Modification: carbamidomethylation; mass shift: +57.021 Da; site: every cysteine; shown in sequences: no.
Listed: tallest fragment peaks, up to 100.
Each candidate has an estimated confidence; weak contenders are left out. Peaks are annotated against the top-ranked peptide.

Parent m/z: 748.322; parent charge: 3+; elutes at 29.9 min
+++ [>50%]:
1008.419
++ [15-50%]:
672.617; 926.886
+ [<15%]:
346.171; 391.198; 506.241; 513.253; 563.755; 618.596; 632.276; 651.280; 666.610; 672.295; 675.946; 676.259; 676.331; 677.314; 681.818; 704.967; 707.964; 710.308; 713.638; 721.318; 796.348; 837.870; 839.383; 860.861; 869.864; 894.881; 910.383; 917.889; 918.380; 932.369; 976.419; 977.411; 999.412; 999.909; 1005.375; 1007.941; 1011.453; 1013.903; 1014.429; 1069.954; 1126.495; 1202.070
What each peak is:
ion	m/z
b3	391.20
y8^2	506.24
y4	513.25
y9^2	563.76
y10^2	632.28
y16^3	672.62
y11^2	681.82
y17^3	710.31
y13^2	796.35
y14-CH4SO^2	837.87
y6	839.38
y14-H2O^2	860.86
y14^2	869.86
y15-H2O^2	917.89
y15-NH3^2	918.38
y15^2	926.89
y16-CH4SO^2	976.42
y16-H2O^2	999.41
y16-NH3^2	999.91
y16^2	1008.42
y8	1011.45
y9	1126.50
Rank 1: NIYNM[Oxidation]NN[Deamidated]VHDTAYYHNSR
Reliability: 60%
Next best: NIYNM[Oxidation]N[Deamidated]NVHDTAYYHNSR, probability 40%
Source protein: Merozoite surface protein MSA180 (PF3D7_1014100, Q8IJQ4); Organism: Plasmodium falciparum

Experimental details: Sample from Plasmodium falciparum 3D7. Recorded for this sample: material: schizonts (in human erythrocytes); extract: anti-HA immunoprecipitate, SDS-PAGE gel band; fraction: gel band J. Proteins were subjected to digestion with trypsin. Spectra from Orbitrap Fusion Lumos, fragmentation method CID.